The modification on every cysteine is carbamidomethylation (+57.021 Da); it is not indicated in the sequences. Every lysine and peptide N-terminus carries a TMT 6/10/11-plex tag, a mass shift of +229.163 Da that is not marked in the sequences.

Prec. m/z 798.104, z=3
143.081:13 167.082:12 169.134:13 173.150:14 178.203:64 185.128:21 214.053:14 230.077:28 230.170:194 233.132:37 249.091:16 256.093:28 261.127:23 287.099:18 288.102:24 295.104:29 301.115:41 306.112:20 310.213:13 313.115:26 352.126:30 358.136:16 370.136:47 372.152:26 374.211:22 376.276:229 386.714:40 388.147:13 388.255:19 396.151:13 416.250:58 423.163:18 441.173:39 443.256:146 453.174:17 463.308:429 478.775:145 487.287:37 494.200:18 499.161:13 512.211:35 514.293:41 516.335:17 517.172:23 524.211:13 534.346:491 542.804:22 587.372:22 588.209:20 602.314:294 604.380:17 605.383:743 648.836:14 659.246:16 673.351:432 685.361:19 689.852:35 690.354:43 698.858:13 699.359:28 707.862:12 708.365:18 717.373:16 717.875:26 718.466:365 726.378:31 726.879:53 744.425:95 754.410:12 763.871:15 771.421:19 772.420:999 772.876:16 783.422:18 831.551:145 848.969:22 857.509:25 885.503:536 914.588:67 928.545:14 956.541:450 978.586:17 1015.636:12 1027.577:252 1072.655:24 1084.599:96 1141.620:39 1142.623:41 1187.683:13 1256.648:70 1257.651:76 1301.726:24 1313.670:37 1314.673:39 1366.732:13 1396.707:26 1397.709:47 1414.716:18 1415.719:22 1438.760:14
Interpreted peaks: 376.276: y1, 463.308: y2, 534.346: y3, 605.383: y4, 718.466: y5, 831.551: y6, 978.586: y7, 754.410: y14^2, 416.250: b1, 487.287: b2, 602.314: b3, 673.351: b4, 772.420: b5, 885.503: b6, 956.541: b7, 1027.577: b8, 1084.599: b9, 1141.620: b10, 1256.648: b11, 1313.670: b12, 1414.716: b13, 516.335: y3-H2O, 587.372: y4-H2O, 914.588: y7-CH4SO, 1015.636: y8-CH4SO, 1072.655: y9-CH4SO, 1187.683: y10-CH4SO, 1301.726: y12-CH4SO, 1396.707: b13-H2O, 388.255: a1, 744.425: a5, 857.509: a6, 928.545: a7, 143.081: internal AA, 185.128: internal IA, 230.077: internal GGD, 233.132: internal M[+15.9949]L-CO, 249.091: internal TM[+15.9949], 261.127: internal M[+15.9949]L, 287.099: internal GGDG, 288.102: internal GTM[+15.9949]-H2O, 301.115: internal AGGD, 306.112: internal GTM[+15.9949], 374.211: internal M[+15.9949]LL, 230.170: tag ion, 1142.623: b10 13C, 1257.651: b11 13C, 1314.673: b12 13C, 1415.719: b13 13C
Leading candidate: WADAVIAAGGDGTM[+15.9949]LLAASK (0.99)
Formula: C100[13C]8H176N24[15N]2O32S
Calculated mass: 2391.2874 Da
Share of listed intensity explained: 82%
Bonds covered: 19 of 19
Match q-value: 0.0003
Species: Mus musculus
Precursor neutral mass: 2391.290 Da

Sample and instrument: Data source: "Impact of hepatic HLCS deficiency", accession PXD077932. The analysed material came from Mus musculus. Experimental condition: run type: fraction series; material: liver; genotype: Hlcs floxed; time: 24 h fasted; tmt mix: eGFP-injected control and iCre-injected Hlcs liver knockout; fraction: 9. Enzyme used for proteolysis: trypsin. The instrument was Orbitrap Fusion Lumos, and the fragmentation method was HCD.